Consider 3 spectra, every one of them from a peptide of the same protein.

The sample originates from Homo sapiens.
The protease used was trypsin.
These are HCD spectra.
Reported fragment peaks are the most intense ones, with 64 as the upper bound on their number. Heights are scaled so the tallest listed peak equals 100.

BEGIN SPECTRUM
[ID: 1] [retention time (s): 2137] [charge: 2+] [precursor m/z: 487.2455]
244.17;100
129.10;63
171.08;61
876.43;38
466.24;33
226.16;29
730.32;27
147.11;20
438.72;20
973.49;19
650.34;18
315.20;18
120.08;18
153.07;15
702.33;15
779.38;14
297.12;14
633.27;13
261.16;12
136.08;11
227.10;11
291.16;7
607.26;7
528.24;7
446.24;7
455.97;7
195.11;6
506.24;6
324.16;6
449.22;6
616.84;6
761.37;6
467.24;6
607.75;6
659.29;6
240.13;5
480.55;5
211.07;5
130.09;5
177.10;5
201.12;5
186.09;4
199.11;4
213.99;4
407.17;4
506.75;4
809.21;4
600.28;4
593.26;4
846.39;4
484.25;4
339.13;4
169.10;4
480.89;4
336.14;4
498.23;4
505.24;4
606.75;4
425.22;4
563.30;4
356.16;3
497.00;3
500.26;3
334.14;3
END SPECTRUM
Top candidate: PPEGFMAPK
Confidence in the match: almost certain, 99%
Identified fragments: imm. F = 120.08; y1-H2O = 129.10; y1-NH3 = 130.09; y1 = 147.11; int AP = 169.10; b2-H2O = 177.10; b2 = 195.11; int PE-CO = 199.11; y2-H2O = 226.16; int PE = 227.10; y2 = 244.17; y3 = 315.20; b3 = 324.16; int EGF = 334.14; int GFM = 336.14; int GFMA = 407.17; y8++ = 438.72; y4 = 446.24; b5 = 528.24; int PEGFMA = 633.27; y6 = 650.34; b6 = 659.29; a7 = 702.33; b7 = 730.32; y7-H2O = 761.37; y7 = 779.38; y8 = 876.43; p = 973.49

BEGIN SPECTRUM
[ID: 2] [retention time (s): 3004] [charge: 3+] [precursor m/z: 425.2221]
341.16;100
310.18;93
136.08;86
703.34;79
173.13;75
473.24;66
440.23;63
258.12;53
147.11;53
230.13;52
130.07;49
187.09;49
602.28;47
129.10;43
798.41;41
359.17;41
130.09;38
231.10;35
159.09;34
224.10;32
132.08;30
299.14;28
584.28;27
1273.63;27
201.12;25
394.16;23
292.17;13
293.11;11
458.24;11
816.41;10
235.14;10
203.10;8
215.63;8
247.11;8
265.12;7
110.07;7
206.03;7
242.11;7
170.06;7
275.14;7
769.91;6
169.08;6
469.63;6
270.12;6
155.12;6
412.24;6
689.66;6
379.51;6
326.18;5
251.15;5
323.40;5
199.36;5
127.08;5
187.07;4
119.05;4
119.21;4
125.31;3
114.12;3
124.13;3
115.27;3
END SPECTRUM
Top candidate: AWTVLTEYYK
Confidence in the match: almost certain, 99%
Identified fragments: y1-H2O = 129.10; y1-NH3 = 130.09; imm. Y = 136.08; y1 = 147.11; imm. W = 159.09; int TV-CO = 173.13; int TV = 201.12; int TE-CO = 203.10; a2 = 230.13; int TE = 231.10; b2 = 258.12; int EY-CO = 265.12; y2-H2O = 292.17; int EY = 293.11; y2 = 310.18; b3-H2O = 341.16; b3 = 359.17; int TEY = 394.16; b4-H2O = 440.23; b4 = 458.24; y3 = 473.24; y4-H2O = 584.28; y4 = 602.28; y5 = 703.34; y6-H2O = 798.41

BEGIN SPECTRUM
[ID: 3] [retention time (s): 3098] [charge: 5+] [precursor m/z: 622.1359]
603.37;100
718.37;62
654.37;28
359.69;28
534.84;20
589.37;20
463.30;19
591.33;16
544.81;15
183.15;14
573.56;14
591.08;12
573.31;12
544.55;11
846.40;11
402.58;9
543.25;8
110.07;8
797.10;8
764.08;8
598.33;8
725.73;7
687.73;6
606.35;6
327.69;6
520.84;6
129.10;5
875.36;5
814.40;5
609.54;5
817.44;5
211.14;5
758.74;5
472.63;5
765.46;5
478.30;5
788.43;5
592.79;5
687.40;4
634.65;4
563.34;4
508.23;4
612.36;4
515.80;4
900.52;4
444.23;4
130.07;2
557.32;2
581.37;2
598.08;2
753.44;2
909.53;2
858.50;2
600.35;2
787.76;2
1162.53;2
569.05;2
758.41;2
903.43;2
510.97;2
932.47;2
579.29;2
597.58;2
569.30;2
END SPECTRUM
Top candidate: GYRRPVLLLHPLGGWTKDDDVPLM[Oxidation]WR
Confidence in the match: almost certain, 99%
Identified fragments: imm. H = 110.07; int PL-CO = 183.15; int PL = 211.14; y5-CH4SO++ = 327.69; y5++ = 359.69; b10+++ = 402.58; y3-CH4SO = 444.23; b12+++ = 472.63; b8++ = 478.30; y3 = 508.23; b9++ = 534.84; y4-CH4SO = 557.32; b10++ = 603.37; b16+++ = 606.35; y16+++ = 634.65; y5-CH4SO = 654.37; b18+++ = 687.40; y5 = 718.37; b19+++ = 725.73; b20+++ = 764.08; b14++ = 765.46; b21+++ = 797.10; y14-CH4SO++ = 814.40; y6 = 817.44; y14++ = 846.40; b15++ = 858.50; b16-NH3++ = 900.52; y7 = 932.47; y9 = 1162.53

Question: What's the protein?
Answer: Bifunctional 3'-phosphoadenosine 5'-phosphosulfate synthase 1 (PAPSS1, O43252).

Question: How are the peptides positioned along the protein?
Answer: GYRRPVLLLHPLGGWTKDDDVPLMWR (443-468), PPEGFMAPK (601-609), AWTVLTEYYK (610-619).

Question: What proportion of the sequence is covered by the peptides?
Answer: A total of 45 of 624 residues (7%).